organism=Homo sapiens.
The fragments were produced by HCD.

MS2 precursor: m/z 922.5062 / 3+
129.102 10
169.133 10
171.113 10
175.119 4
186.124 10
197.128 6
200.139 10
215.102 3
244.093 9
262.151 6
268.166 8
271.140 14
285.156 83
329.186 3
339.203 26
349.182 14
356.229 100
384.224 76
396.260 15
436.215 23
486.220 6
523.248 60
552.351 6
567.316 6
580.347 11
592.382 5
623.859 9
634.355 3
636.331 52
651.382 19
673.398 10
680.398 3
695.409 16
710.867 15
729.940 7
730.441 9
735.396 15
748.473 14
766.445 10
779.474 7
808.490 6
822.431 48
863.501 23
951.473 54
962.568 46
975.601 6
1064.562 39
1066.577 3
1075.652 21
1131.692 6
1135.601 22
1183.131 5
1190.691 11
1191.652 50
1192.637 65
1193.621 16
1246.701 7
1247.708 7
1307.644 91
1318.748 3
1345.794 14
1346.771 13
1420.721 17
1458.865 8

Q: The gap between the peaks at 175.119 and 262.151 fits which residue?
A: That is a gap of 87.032, so it matches serine (S) (residue mass 87.032).

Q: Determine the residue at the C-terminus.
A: That is arginine (R).

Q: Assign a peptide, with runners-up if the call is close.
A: LGNVPVAKPVGVDVIN[Deamidated]GALESVLSSSSR
P(correct): 0.99

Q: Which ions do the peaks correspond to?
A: 169.133 = int(VP-CO); 171.113 = b2; 175.119 = y1; 197.128 = int(VP); 200.139 = int(AK); 215.102 = int(VD); 244.093 = int(N[Deamidated]GA); 262.151 = y2; 268.166 = int(PVA); 271.140 = int(GNV); 285.156 = b3; 349.182 = y3; 356.229 = a4; 384.224 = b4; 396.260 = int(PVAK); 436.215 = y4; 523.248 = y5; 552.351 = a6; 567.316 = int(PVGVDV); 580.347 = b6; 592.382 = int(PVAKPV); 623.859 = b13^2; 634.355 = b7-NH3; 636.331 = y6; 651.382 = b7; 673.398 = b14^2; 710.867 = y14^2; 729.940 = b15^2; 730.441 = b15^2 iso1; 735.396 = y7; 779.474 = b8; 822.431 = y8; 951.473 = y9; 975.601 = b10; 1064.562 = y10; 1131.692 = b12; 1135.601 = y11; 1183.131 = y24-NH3^2; 1191.652 = y24^2; 1246.701 = b13; 1247.708 = b13 iso1; 1307.644 = y13; 1345.794 = b14; 1420.721 = y14; 1458.865 = b15

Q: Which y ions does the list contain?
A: y1, y2, y3, y4, y5, y6, y7, y8, y9, y10, y11, y13, y14 and y24.

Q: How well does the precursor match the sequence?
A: Theoretical m/z 922.5063; mass error -0.1 ppm.